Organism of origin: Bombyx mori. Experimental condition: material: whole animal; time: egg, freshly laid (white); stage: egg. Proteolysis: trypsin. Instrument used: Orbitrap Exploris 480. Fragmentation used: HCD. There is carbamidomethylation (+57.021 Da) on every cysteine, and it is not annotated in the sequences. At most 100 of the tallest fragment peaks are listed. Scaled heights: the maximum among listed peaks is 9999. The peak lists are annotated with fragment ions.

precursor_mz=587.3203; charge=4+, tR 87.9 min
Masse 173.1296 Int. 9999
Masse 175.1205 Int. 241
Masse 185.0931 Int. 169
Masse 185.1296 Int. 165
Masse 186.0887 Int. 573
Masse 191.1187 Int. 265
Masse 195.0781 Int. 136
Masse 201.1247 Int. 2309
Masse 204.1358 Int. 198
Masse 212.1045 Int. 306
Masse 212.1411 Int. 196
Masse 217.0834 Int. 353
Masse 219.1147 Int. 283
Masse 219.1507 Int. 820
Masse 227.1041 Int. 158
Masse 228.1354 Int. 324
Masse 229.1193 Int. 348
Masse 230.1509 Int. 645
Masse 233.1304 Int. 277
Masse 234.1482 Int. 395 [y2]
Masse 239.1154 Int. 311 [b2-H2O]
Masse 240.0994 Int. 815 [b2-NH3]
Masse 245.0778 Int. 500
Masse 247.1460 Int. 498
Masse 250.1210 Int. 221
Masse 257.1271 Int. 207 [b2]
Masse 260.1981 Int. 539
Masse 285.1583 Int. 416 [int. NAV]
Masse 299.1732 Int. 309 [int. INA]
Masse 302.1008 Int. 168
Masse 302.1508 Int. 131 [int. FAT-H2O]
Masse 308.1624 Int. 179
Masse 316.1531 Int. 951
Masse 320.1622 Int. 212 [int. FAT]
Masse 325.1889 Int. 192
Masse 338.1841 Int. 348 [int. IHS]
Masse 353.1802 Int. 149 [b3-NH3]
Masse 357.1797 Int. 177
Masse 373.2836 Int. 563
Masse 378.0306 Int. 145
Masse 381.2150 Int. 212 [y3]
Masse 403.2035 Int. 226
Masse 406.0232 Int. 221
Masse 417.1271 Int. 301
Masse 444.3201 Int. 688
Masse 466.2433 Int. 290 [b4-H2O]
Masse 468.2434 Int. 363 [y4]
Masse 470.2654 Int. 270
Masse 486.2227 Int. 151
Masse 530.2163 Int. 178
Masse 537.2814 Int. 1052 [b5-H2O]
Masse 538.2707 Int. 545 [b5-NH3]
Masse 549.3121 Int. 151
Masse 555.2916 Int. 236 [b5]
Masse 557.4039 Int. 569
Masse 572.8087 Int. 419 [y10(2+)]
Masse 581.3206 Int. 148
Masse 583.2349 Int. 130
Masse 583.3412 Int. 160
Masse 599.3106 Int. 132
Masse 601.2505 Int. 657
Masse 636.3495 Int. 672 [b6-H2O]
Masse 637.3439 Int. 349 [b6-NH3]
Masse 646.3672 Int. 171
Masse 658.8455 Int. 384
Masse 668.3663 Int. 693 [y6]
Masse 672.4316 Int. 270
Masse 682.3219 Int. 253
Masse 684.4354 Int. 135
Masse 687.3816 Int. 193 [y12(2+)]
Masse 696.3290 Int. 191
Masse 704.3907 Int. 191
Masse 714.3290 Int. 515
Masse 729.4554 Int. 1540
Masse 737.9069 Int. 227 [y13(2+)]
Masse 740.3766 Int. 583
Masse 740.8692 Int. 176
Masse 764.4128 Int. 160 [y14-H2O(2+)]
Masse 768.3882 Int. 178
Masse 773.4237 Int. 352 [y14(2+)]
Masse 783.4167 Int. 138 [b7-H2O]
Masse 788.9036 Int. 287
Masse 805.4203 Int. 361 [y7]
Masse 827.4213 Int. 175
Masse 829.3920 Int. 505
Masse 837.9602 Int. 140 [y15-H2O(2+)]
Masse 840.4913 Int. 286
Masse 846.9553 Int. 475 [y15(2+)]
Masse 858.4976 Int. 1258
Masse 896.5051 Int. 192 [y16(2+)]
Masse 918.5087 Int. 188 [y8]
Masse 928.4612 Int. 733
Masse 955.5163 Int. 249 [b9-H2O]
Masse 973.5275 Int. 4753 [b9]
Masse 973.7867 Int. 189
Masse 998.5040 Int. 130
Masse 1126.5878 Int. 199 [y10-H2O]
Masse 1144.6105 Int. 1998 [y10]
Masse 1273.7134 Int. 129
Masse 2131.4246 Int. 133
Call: QQINAVFATTKPEIHSLSFSK [99%]
Calculated mass: 2345.2379 Da
Precursor error: +6.0 ppm
Bond coverage: 13 of 20
Observed mass: 2345.252 Da
Order taken from the database: I3-A5, T10-K11, P12-E13, S16-L17, S20-K21